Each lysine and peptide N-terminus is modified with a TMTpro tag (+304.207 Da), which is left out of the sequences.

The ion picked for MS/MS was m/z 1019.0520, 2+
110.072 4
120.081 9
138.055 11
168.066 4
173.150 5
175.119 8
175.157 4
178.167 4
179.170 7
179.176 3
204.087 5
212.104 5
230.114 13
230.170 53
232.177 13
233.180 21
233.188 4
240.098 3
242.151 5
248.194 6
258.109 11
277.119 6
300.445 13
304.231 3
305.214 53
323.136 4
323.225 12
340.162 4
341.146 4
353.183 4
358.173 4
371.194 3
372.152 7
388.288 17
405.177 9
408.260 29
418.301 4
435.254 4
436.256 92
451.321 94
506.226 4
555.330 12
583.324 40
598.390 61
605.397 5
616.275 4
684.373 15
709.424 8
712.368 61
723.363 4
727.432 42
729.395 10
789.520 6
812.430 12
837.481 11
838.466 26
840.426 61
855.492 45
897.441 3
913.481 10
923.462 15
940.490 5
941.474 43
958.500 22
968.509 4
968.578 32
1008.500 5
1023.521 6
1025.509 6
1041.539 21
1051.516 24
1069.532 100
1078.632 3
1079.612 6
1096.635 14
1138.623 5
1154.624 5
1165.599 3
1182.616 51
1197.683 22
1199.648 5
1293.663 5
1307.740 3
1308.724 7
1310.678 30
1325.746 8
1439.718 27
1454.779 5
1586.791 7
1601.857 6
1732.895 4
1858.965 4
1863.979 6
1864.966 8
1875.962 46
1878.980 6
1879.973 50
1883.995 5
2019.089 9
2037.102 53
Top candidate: MFEQTQIQEFK
Probability correct: 99%
Alternative assignments: nothing close
Modifications: only the fixed ones; Monoisotopic mass: 2036.0898 Da; Explained intensity: 73%; Bonds covered: 10 of 10; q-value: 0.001; Protein match: Myosin regulatory light chain 2, ventricular/cardiac muscle isoform (MYL2, P10916); Location: 20-30; Measured neutral mass: 2036.089 Da; Peptide ends: one end was not made by the enzyme; Residues the ladder does not order: none
Identified fragments: 451.321 y1, 598.390 y2, 727.432 y3, 855.492 y4, 968.578 y5, 1096.635 y6, 1197.683 y7, 1325.746 y8, 1454.779 y9, 1601.857 y10, 436.256 b1, 583.324 b2, 712.368 b3, 840.426 b4, 941.474 b5, 1069.532 b6, 1182.616 b7, 1310.678 b8, 1439.718 b9, 1586.791 b10, 709.424 y3-H2O, 837.481 y4-H2O, 838.466 y4-NH3, 1078.632 y6-H2O, 1079.612 y6-NH3, 1307.740 y8-H2O, 1308.724 y8-NH3, 923.462 b5-H2O, 1051.516 b6-H2O, 1165.599 b7-NH3, 408.260 a1, 555.330 a2, 684.373 a3, 812.430 a4, 913.481 a5, 1041.539 a6, 1154.624 a7, 2037.102 parent, 212.104 internal QT-H2O, 230.114 internal QT, 240.098 internal EQ-H2O, 242.151 internal QI, 258.109 internal EQ, 277.119 internal FE, 340.162 internal QTQ-H2O, 353.183 internal IQE-H2O, 358.173 internal QTQ, 371.194 internal IQE, 405.177 internal FEQ, 506.226 internal FEQT, 120.081 Imm-F, 305.214 tag ion

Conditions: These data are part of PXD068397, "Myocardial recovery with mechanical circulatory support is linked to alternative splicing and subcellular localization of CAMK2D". Organism(s): Homo sapiens. The protease here was trypsin. The data come from Q Exactive HF-X. Charge deconvolution was applied to those fragments whose charge was readable.